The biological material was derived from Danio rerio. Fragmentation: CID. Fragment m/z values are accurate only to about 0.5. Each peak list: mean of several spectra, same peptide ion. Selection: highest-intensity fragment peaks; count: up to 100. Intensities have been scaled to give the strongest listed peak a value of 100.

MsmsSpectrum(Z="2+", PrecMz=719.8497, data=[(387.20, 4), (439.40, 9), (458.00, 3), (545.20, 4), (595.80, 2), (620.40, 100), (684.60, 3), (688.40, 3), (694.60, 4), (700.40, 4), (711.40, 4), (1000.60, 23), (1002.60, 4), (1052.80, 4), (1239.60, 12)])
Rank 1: AQPAAPSEAASAPDR
Estimated confidence: strong
Close rivals: none
Modified residues: none | Intensity explained: 86% | Stretches of unproven order: P3-A5, P6-A10, P13-R15
Marked peaks: y3 387.20; b5 439.40; y4 458.00; y5 545.20; y13²⁺ 620.40; y14²⁺ 684.60; y10 1000.60; y13 1239.60